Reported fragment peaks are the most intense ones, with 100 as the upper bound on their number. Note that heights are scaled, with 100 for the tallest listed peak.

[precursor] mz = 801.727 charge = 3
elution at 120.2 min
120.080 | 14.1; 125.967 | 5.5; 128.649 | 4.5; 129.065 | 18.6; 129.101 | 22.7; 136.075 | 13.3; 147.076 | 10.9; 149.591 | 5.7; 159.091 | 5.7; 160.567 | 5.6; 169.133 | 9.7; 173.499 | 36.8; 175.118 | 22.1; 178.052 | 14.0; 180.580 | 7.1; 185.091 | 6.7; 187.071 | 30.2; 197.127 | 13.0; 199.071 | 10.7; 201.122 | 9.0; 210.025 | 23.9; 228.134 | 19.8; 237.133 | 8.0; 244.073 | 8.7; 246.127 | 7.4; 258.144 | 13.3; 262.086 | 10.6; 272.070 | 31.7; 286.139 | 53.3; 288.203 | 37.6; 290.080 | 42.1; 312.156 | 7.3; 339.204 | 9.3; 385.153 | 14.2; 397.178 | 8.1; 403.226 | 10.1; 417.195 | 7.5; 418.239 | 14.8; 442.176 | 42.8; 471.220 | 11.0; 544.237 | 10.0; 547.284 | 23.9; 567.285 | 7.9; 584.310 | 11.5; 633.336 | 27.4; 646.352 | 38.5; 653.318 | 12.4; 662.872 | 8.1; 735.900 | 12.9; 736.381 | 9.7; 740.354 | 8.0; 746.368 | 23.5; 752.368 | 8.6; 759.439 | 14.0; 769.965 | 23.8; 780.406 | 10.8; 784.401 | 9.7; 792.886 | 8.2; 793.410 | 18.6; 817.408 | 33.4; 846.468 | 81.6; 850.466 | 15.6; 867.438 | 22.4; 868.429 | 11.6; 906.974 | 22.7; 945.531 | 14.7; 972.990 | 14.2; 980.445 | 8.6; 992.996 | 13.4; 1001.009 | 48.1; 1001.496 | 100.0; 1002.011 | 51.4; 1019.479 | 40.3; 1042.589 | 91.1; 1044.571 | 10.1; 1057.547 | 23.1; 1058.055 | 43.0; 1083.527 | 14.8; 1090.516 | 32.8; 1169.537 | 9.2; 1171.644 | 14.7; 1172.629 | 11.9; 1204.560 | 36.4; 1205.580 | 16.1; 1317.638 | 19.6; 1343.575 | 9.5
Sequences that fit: {"EC(cam)LGMNLDGNKEPVSLVESGVR": "99%"}
Molecular formula: C99H167N29O36S2
Explained intensity: 40%
Cleavages seen: 14 of 21
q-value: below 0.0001
From protein: tRNA (guanine(6)-N(2))-methyltransferase THUMP3 (Thumpd3, P97770)
Protein positions: 11-32
Order taken from the database: E1-C2, G4-M5, N6-L7, G9-K11, S19-V21
Marked peaks:
175.118 → y1 +R
418.239 → y4 +SGV
547.284 → y5 +E
646.352 → y6 +V
759.439 → y7 +L
846.468 → y8 +S
945.531 → y9 +V
1042.589 → y10 +P
1171.644 → y11 +E
735.900 → y14 2+ +GNK
793.410 → y15 2+ +D
906.974 → y17 2+ +NL
1001.009 → y19 2+ +GM
1057.547 → y20 2+ +L
290.080 → b2 +EC(cam)
784.401 → y15-H2O 2+
272.070 → b2-H2O
385.153 → b3-H2O
442.176 → b4-H2O
1343.575 → b12-H2O
262.086 → a2
286.139 → int. LDG
1058.055 → y20 2+ M+1

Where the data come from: The specimen is from Mus musculus. Digestion: trypsin. MS/MS on Orbitrap Fusion Lumos, fragmentation by HCD.